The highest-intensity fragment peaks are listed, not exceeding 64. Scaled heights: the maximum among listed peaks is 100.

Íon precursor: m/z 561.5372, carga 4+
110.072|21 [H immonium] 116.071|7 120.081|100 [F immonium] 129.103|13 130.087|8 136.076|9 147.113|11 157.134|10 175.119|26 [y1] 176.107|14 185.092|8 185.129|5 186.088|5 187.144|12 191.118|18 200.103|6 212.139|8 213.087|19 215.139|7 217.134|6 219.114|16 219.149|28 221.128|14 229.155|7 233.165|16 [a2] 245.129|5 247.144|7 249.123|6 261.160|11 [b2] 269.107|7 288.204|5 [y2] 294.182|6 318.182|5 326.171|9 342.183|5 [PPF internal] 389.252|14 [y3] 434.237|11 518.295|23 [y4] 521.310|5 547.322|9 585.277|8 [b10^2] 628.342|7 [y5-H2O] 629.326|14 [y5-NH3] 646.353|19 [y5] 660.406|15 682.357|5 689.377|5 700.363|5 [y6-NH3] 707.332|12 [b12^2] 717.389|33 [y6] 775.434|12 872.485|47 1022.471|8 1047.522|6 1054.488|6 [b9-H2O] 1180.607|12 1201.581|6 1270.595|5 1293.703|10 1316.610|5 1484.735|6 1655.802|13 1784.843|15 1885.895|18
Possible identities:
- FLMHNADKDPPFIAQETLR 0.99
Modified residues: none | Molecular formula: C101H155N27O29S | Calculated mass: 2242.1205 Da | Mass error: -0.3 ppm | Intensity explained: 40% | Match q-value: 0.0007 | Taxon: Spodoptera frugiperda | Neutral mass: 2242.120 Da | Stretches of unproven order: F1-L2, M3-P10, P11-F12

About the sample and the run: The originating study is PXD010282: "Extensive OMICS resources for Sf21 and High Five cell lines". Organisms in this study: Spodoptera frugiperda and Trichoplusia ni. Conditions of this sample: strain: Sf21; material: cells; extract: tryptic peptides, high pH reversed-phase prefractionated; method: MaxQuant Andromeda peak list, HCD FTMS. Peptides were produced with trypsin as the protease. The peak lists were processed by MaxQuant, which moves fragments of known charge to their 1+ m/z.